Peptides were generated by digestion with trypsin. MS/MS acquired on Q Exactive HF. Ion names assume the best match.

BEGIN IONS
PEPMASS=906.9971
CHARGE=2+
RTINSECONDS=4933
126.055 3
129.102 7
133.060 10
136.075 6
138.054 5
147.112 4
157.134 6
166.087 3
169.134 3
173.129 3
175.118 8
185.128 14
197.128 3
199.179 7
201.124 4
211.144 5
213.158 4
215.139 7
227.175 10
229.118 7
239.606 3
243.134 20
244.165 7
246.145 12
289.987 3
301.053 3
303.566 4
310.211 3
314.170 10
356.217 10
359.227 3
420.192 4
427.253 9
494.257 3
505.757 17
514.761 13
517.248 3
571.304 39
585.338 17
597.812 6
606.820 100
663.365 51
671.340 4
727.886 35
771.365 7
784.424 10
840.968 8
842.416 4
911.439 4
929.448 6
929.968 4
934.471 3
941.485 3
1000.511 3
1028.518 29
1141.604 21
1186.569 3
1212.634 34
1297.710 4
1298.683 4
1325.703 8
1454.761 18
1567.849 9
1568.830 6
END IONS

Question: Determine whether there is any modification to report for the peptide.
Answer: Modifications to report: none.

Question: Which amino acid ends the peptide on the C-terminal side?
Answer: It is asparagine (N).

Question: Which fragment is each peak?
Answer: 133.060 -> y1, 246.145 -> y2, 359.227 -> y3, 842.416 -> b8, 929.448 -> b9, 1028.518 -> b10, 514.761 -> b10^2, 1141.604 -> b11, 571.304 -> b11^2, 1212.634 -> b12, 606.820 -> b12^2, 1325.703 -> b13, 663.365 -> b13^2, 1454.761 -> b14, 727.886 -> b14^2, 1567.849 -> b15, 784.424 -> b15^2, 840.968 -> b16^2, 229.118 -> y2-NH3, 911.439 -> b9-H2O, 505.757 -> b10-H2O^2, 597.812 -> b12-H2O^2, 157.134 -> internal IA-CO, 185.128 -> internal IA, 199.179 -> internal LL-CO, 213.158 -> internal VI, 215.139 -> internal LE-CO, 227.175 -> internal LL, 243.134 -> internal LE, 314.170 -> internal ALE, 356.217 -> internal LEL, 427.253 -> internal IALE

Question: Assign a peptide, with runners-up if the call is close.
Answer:
1) RPPTFGDASVIALELLN	very strong, 99%

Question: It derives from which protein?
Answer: ATP synthase F(1) complex subunit gamma, mitochondrial (ATP5F1C, P05631), residues 159 to 175.